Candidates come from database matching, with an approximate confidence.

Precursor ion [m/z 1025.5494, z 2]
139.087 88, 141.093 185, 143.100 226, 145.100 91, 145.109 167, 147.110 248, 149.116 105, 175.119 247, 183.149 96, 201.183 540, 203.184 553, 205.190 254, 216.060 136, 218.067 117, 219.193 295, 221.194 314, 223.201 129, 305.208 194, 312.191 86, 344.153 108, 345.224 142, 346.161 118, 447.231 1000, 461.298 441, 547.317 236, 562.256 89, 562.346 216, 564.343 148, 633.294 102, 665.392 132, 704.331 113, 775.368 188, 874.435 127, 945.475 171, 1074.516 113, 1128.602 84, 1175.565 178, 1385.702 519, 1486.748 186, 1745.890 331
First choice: MK[iTRAQ8plex]TPLTEAVAAADSQGR (very high, 99%)
Modified residues: an iTRAQ 8-plex tag on K2; Calculated mass: 2049.0831 Da; Mass error: +0.5 ppm; Explained intensity: 41%; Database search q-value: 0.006; Protein match: Phycocyanin alpha subunit (cpcA1, B0JHB6); Neutral mass: 2049.084 Da
What each peak is: y1 at 175.119; y4 at 447.231; y5 at 562.256; y6 at 633.294; y7 at 704.331; y8 at 775.368; y9 at 874.435; y10 at 945.475; y11 at 1074.516; y12 at 1175.565; y14 at 1385.702; y15 at 1486.748; b2 at 564.343; b3 at 665.392; b2-NH3 at 547.317; internal TPL at 312.191

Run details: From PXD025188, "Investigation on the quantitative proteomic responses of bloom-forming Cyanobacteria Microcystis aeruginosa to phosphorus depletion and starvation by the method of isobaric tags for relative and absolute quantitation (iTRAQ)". Taxonomy: Microcystis aeruginosa. The sample: strain: FACHB-905; material: cells; medium: BG-11 with varied phosphorus; time: 7 days; mixed conditions: phosphorus 5.4 mg/L (2 replicates), 0.054 mg/L (3 replicates), 0 mg/L (3 replicates); fraction: SCX fraction 6. Digestion protease: trypsin. Acquisition: HCD on Q Exactive HF.